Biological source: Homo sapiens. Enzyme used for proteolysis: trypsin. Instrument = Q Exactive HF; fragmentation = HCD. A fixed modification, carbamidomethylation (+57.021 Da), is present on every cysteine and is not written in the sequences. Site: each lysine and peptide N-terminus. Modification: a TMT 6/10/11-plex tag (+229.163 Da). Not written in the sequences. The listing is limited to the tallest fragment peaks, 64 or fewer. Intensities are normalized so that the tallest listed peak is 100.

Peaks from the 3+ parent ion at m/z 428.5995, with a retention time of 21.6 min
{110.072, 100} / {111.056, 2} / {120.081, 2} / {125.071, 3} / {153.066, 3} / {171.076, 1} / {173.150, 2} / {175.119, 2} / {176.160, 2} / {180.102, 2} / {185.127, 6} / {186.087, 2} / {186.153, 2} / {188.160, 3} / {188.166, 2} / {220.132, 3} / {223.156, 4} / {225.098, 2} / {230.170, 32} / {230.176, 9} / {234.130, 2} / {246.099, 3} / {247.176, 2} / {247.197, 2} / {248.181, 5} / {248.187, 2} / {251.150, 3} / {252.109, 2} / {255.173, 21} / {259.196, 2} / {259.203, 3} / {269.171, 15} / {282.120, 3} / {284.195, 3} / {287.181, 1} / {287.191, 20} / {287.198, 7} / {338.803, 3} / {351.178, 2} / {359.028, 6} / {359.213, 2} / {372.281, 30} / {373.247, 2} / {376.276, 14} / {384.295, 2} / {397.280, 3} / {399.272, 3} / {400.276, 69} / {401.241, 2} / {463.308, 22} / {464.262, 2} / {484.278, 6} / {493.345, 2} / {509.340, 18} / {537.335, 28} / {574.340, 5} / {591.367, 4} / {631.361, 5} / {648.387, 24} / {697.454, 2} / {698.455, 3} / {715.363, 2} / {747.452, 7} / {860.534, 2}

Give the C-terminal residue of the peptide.
K, lysine.

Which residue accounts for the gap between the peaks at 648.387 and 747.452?
The separation is 99.065, consistent with valine (V) at residue mass 99.068.

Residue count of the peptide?
Residue count: 8.

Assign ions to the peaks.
{"imm. H": 110.07, "b2": 400.28, "intact tag": 230.17, "a2": 372.28, "b3": 537.34, "y4": 648.39, "y2": 463.31, "b1": 287.19, "a3": 509.34, "b3^2": 269.17, "y1": 376.28, "y5": 747.45, "y4-NH3": 631.36, "y3-NH3": 574.34, "y3": 591.37, "LH-CO internal": 223.16, "LH internal": 251.15, "a1": 259.20, "GQ internal": 186.09, "y3-H2O^2": 287.18}

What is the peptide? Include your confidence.
GLHVGQSK - very strong, 99%